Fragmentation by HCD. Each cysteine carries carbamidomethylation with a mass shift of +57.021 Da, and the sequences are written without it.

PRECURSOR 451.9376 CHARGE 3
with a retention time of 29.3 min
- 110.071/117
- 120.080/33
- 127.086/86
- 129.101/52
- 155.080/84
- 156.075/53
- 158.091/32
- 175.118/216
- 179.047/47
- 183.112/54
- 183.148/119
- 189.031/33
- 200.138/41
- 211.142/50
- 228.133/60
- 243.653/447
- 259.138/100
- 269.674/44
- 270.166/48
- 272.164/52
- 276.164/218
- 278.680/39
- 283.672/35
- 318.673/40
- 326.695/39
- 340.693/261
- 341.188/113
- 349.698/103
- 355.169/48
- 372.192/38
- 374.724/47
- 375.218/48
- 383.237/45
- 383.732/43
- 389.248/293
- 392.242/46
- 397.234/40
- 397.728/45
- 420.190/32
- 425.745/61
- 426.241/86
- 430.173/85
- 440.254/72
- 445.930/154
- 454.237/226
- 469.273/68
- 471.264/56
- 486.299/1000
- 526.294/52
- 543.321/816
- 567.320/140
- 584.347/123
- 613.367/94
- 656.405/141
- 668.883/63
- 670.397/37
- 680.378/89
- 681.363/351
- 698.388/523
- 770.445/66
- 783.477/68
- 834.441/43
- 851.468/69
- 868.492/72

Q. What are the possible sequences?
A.
1) QSRVLNLGPITR (99%)

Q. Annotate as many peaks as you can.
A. 486.299 -> y4, 543.321 -> y5, 698.388 -> b6, 243.653 -> y4++, 681.363 -> b6-NH3, 389.248 -> y3, 340.693 -> b6-H2O++, 454.237 -> b4-NH3, 276.164 -> y2, 175.118 -> y1, 445.930 -> prec-H2O+++, 656.405 -> y6, 567.320 -> b5-NH3, 584.347 -> b5, 183.148 -> internal-PI-CO, 341.188 -> b6-NH3++, 349.698 -> b6++, 259.138 -> y2-NH3, 613.367 -> y11++, 680.378 -> b6-H2O, 426.241 -> b8-NH3++, 127.086 -> internal-GP-CO, 155.080 -> internal-GP, 868.492 -> b8, 851.468 -> b8-NH3, 469.273 -> y4-NH3, 770.445 -> y7, 425.745 -> b8-H2O++, 228.133 -> internal-LN, 471.264 -> b4, 272.164 -> y5++, 526.294 -> y5-NH3, 211.142 -> internal-PI, 355.169 -> b3-NH3, 397.728 -> b7-NH3++, 200.138 -> internal-LN-CO, 397.234 -> b7-H2O++, 372.192 -> b3, 670.397 -> a6, 283.672 -> b5-H2O++, 158.091 -> y1-NH3

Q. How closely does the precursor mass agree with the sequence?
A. Theory gives m/z 451.9369; the error is then +1.6 ppm.

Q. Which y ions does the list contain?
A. y1, y2, y3, y4, y5, y6, y7 and y11.

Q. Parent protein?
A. Uromodulin (UMOD, P07911), residues 595 to 606.

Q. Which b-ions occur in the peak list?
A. b3, b4, b5, b6 and b8.